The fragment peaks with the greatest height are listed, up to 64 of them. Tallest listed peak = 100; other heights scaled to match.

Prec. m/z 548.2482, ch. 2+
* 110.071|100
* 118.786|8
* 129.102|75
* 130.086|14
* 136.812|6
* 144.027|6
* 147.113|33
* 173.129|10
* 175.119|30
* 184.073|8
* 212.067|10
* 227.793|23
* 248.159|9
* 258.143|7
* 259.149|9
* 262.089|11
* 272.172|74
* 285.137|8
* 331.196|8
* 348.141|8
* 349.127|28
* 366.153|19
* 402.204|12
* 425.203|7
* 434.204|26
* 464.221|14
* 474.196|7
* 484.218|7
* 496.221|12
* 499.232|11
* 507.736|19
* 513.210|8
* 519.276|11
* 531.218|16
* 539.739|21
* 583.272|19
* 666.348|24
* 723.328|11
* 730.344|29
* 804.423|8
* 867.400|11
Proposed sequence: NNHFSTM[Oxidation]TK
How sure: 99%
Modified residues: oxidation on M7
Mass error: +0.3 ppm
Share of listed intensity explained: 60%
Bond coverage: 5 of 8
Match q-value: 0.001
Stretches of unproven order: S5-M7
Ion assignments: 110.071 immonium H | 129.102 y1-H2O | 147.113 y1 | 730.344 y6 | 349.127 b3-NH3 | 434.204 y7^2 | 666.348 y6-CH4SO | 539.739 prec-NH3^2 | 366.153 b3 | 583.272 y5 | 130.086 y1-NH3 | 402.204 y7-CH4SO^2 | 867.400 y7 | 519.276 y5-CH4SO | 212.067 b2-NH3 | 248.159 y2 | 331.196 y3-CH4SO | 348.141 b3-H2O | 425.203 y7-H2O^2

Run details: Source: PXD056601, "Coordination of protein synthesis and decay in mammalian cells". Sampled organism(s): Mus musculus. Proteins were cut into peptides with trypsin. Measured on Orbitrap Exploris 480 (HCD).